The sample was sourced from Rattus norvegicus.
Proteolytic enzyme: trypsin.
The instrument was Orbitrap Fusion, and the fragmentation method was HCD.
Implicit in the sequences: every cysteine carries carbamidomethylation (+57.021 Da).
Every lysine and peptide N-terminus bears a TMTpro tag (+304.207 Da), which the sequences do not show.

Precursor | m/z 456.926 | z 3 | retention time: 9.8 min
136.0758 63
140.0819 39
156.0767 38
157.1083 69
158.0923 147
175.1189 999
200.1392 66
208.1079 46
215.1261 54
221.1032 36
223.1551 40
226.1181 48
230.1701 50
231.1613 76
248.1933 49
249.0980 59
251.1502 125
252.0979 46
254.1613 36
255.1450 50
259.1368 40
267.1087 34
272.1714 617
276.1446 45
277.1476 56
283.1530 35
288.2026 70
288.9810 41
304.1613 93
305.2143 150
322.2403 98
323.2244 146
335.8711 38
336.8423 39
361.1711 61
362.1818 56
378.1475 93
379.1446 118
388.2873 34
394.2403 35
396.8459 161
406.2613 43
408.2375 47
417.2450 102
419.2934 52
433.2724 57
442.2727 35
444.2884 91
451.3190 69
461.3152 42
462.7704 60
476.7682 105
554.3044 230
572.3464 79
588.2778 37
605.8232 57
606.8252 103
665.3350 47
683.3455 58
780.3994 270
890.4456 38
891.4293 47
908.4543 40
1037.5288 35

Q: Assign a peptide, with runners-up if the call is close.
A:
- RQPEHLER: firm

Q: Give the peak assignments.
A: 175.1189 [y(1)], 780.3994 [y(6)], 554.3044 [y(4)], 305.2143 [tag ion], 158.0923 [y(1)-NH3], 251.1502 [internal-HL], 476.7682 [b(5)++], 417.2450 [y(3)], 304.1613 [y(2)], 572.3464 [b(2)-NH3], 231.1613 [b(1)++], 157.1083 [y(1)-H2O], 249.0980 [internal-EH-H2O], 683.3455 [y(5)], 226.1181 [internal-QP], 891.4293 [y(7)-NH3], 665.3350 [y(5)-H2O], 408.2375 [b(4)++], 461.3152 [b(1)], 223.1551 [internal-HL-CO], 908.4543 [y(7)], 890.4456 [y(7)-H2O], 267.1087 [internal-EH]